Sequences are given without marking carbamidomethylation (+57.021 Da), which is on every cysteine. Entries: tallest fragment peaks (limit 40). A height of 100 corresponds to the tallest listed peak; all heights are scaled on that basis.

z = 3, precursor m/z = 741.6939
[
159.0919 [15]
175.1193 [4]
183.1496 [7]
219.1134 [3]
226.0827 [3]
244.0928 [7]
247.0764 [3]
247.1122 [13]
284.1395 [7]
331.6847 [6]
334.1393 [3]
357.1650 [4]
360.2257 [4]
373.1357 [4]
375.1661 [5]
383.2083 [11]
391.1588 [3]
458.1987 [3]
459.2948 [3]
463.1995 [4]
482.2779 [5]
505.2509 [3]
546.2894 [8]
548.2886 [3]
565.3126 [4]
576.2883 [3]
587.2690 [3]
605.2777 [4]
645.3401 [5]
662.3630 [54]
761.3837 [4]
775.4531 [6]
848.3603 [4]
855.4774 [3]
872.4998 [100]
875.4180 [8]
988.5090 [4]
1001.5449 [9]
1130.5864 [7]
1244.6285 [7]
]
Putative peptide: STWTFADGINEEPLPNYIR (confidence 99%)
Molecular formula: C101H147N25O32; Calculated mass: 2222.0644 Da; Intensity explained: 73%; Cleavages seen: 9 of 18; Species: Segatella baroniae; Observed mass: 2222.060 Da; Order not fixed by the main ion series: S1-W3, T4-I9, N16-I18
Ions assigned:
| m/z | ion |
|---|---|
| 175.1193 | y1 +R |
| 565.3126 | y4 +NYI |
| 662.3630 | y5 +P |
| 331.6847 | y5²⁺ |
| 775.4531 | y6 +L |
| 872.4998 | y7 +P |
| 1001.5449 | y8 +E |
| 1130.5864 | y9 +E |
| 1244.6285 | y10 +N |
| 375.1661 | b3 +STW |
| 548.2886 | y4-NH3 |
| 645.3401 | y5-NH3 |
| 855.4774 | y7-NH3 |
| 605.2777 | b5-H2O |
| 848.3603 | b8-H2O |
| 219.1134 | int. FA |
| 226.0827 | int. NE-H2O |
| 244.0928 | int. NE |
| 334.1393 | int. FAD |
| 373.1357 | int. NEE |
| 391.1588 | int. FADG |
| 159.0919 | Imm-W |
Apparently also in the isolation window: ITDSFSVPVFAAINTNPSSQK (3+, m/z 741.72): y5 546.2894, y7 761.3837, y8 875.4180, y9 988.5090

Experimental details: The biological source of the sample is Segatella baroniae B14. The sample: strain: B14; material: cells; medium: M2-B. Enzyme: trypsin. Which instrument and fragmentation? Q Exactive HF and HCD.